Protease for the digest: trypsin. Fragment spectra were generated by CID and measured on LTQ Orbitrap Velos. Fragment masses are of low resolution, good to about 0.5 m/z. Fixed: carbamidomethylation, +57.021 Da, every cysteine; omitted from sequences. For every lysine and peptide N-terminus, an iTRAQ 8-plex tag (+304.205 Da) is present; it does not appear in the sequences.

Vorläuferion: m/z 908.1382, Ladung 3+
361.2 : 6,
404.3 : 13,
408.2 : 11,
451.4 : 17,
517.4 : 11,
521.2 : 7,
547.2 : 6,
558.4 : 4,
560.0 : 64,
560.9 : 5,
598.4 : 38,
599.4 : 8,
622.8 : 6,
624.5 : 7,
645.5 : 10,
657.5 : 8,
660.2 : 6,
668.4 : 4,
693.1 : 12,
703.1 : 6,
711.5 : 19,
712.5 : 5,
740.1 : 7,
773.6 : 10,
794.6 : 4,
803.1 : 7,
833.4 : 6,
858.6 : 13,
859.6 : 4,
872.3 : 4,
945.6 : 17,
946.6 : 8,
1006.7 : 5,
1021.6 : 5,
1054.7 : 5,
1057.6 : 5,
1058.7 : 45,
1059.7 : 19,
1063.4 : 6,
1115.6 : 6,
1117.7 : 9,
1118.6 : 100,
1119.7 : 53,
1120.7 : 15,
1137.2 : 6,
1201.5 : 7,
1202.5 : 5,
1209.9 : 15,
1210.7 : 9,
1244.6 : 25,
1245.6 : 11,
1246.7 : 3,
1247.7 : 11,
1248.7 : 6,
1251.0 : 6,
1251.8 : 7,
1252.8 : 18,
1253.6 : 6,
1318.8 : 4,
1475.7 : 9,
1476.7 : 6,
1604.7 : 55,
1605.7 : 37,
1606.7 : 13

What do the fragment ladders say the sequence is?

Precursor m/z = 908.1382, charge = 3+, neutral mass = 2721.393 Da.

From a start of water plus a proton (19.018), the y ions read from the C-terminal end:
y1 451.4: +432.4 = K(+304.21)
y2 598.4: +147.0 = F
y3 711.5: +113.1 = L/I
y4 858.6: +147.1 = possibly F, or M(+15.99)
y5 1021.6: +163.0 = Y
y6 1118.6: +97.0 = P
y7 1247.7: +129.1 = E
y8 1318.8: +71.1 = A
Between the last y ion and the whole peptide (MH+): 1403.6 = a gap, not read here

b series, reading in from the N-terminus, initial value a proton (1.007):
b1 404.3: +403.3 = V with the terminal +304.21
b2 517.4: +113.1 = L/I
b3 645.5: +128.1 = Q
b4 773.6: +128.1 = Q
b6 945.6: +172.0 = a mass that would fit A + T, or D + G
b7 1058.7: +113.1 = L/I
b8 1115.6: +56.9 = G
b9 1244.6: +129.0 = E
b11 1475.7: +231.1 = a mass that would fit A + C(+57.02)
b12 1604.7: +129.0 = E

Given the precursor mass, the b ion at 1244.6 and the y ion at 1318.8 break bonds that are 160.0 apart: C(+57.02)

Reading, N- to C-terminus: VLQQ{172.0}LGECAEPY{147.1}LFK (unresolved stretches are given as masses). Leu and Ile weigh the same, so both are written L.

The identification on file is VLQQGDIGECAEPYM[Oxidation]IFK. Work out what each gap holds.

- GD: calculated 172.048, observed 172.0
- M[Oxidation]: calculated 147.035, observed 147.1
The whole peptide comes to 2721.397 Da, against 2721.393 measured.

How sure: confident, 99%
Marked peaks: 404.3 b1, 451.4 y1, 517.4 b2, 560.0 y6++, 598.4 y2, 599.4 y2 isotope, 624.5 y7++, 645.5 b3, 703.1 b10++, 711.5 y3, 712.5 y3 isotope, 740.1 y9++, 773.6 b4, 803.1 b12++, 858.6 y4, 859.6 y4 isotope, 945.6 b6, 946.6 b6 isotope, 1006.7 b15++, 1021.6 y5, 1058.7 b7, 1059.7 b7 isotope, 1115.6 b8, 1118.6 y6, 1119.7 y6 isotope, 1244.6 b9, 1245.6 b9 isotope, 1247.7 y7, 1248.7 y7 isotope, 1318.8 y8, 1475.7 b11, 1476.7 b11 isotope, 1604.7 b12, 1605.7 b12 isotope